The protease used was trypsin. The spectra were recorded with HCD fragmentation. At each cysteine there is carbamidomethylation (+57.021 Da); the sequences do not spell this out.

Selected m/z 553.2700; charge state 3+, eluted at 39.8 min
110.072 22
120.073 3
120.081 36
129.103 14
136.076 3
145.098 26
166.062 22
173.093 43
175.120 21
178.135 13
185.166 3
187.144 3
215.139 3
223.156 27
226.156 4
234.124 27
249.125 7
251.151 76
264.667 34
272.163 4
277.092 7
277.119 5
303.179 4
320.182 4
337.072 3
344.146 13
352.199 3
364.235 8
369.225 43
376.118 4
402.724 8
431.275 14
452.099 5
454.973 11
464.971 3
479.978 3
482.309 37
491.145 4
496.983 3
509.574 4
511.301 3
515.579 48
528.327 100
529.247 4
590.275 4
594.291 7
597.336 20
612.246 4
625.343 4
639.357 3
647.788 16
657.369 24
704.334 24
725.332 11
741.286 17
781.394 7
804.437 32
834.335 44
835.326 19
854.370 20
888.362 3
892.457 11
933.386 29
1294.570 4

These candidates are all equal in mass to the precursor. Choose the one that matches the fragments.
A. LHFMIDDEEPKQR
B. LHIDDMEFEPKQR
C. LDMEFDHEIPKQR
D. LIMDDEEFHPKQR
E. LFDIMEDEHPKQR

Candidate B. b and y ions matched to peaks: 8 for A, 17 for B, 6 for C, 5 for D and 5 for E.

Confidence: highly likely
Explained peaks: 175.120: y1, 303.179: y2, 431.275: y3, 528.327: y4, 264.667: y4^2+, 657.369: y5, 804.437: y6, 402.724: y6^2+, 590.275: y9^2+, 1294.570: y10, 647.788: y10^2+, 704.334: y11^2+, 515.579: y12^3+, 251.151: b2, 364.235: b3, 594.291: b5, 725.332: b6, 854.370: b7, 511.301: y4-NH3, 639.357: y5-H2O, 320.182: y5-H2O^2+, 223.156: a2, 226.156: internal PK, 249.125: internal EF-CO, 277.119: internal EF, 344.146: internal IDD, 376.118: internal DME, 491.145: internal DDME, 110.072: H immonium, 120.081: F immonium